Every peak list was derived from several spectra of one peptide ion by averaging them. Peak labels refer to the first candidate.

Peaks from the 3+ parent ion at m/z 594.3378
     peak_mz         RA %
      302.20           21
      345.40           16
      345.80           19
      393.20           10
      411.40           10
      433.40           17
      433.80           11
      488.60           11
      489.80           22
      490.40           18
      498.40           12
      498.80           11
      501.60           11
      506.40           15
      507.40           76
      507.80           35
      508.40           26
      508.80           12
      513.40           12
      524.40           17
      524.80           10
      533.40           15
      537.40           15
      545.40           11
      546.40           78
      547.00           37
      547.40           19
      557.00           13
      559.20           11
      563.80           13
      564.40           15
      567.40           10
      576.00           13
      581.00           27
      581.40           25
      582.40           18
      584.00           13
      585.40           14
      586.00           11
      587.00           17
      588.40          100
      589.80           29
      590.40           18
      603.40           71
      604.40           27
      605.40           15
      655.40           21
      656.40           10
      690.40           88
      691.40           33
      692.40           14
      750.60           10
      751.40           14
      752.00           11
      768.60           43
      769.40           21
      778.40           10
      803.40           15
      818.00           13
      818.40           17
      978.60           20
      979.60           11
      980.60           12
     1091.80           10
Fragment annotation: y4 at 506.40 | y5 +P at 603.40 | y5^2+ at 302.20 | y6 +S at 690.40 | y7 +L at 803.40 | y9^2+ +PL at 507.40 | y10^2+ +L at 563.80 | b6 at 655.40 | b7 +L at 768.60 | b8^2+ +P at 433.40 | b9 +L at 978.60 | b9^2+ at 489.80 | b10 +L at 1091.80 | b10^2+ at 546.40 | b15^2+ at 818.00 | b5-NH3 at 567.40 | prec-H2O^3+ at 588.40 | y5 iso1 at 604.40 | b6 iso1 at 656.40 | y6 iso1 at 691.40 | b7 iso1 at 769.40 | b9 iso1 at 979.60
Best match: ILQQTALPLLSPAQC(cam)K
Estimated confidence: 99%
Elemental formula: C79H137N21O23S | Monoisotopic mass: 1779.9917 Da | Bonds covered: 8 of 15

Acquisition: Material from Danio rerio was analysed. Peptide fragmentation: CID. Low-resolution MS/MS; allow 0.5 m/z on fragment masses.